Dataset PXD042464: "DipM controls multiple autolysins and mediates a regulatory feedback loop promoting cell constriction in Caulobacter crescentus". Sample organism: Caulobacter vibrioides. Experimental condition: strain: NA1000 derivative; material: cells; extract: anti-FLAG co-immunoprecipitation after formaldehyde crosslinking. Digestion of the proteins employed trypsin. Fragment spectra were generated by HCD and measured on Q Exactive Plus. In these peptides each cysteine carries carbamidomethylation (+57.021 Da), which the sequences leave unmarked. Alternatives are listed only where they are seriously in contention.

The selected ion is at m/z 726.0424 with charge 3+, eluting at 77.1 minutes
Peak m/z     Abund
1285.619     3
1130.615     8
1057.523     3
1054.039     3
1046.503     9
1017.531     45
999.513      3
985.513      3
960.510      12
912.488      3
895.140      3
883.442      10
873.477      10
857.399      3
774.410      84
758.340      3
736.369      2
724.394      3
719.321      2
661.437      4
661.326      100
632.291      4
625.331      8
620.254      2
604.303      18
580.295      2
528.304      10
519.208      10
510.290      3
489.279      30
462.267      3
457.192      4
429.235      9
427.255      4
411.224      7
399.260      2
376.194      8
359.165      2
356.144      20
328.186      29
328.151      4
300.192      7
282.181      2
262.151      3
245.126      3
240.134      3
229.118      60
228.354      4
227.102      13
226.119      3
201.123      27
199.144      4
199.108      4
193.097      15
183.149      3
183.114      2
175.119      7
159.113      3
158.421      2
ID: VEVVTPEEYLGSVIGDLNSR (confidence 99%)
Modified residues: none
Chemical formula: C95H154N24O34
Monoisotopic mass: 2175.1059 Da
Explained intensity: 86%
Bonds covered: 16 of 19
Protein's organism: Caulobacter vibrioides
Neutral mass: 2175.105 Da
Order not shown by the fragments: V1-E2, P6-E8
Fragment ions: 175.119 is y1 +R, 262.151 is y2 +S, 376.194 is y3 +N, 489.279 is y4 +L, 604.303 is y5 +D, 661.326 is y6 +G, 774.410 is y7 +I, 873.477 is y8 +V, 960.510 is y9 +S, 1017.531 is y10 +G, 1130.615 is y11 +L, 229.118 is b2 +VE, 328.186 is b3 +V, 427.255 is b4 +V, 528.304 is b5 +T, 883.442 is b8 +PEE, 1046.503 is b9 +Y, 245.126 is y2-17, 359.165 is y3-17, 999.513 is y10-18, 510.290 is b5-18, 201.123 is a2, 300.192 is a3, 399.260 is a4, 199.108 is internal TP, 199.144 is internal VV, 227.102 is internal PE, 328.151 is internal TPE, 356.144 is internal PEE, 429.235 is internal EVVT, 457.192 is internal TPEE, 519.208 is internal PEEY, 632.291 is internal PEEYL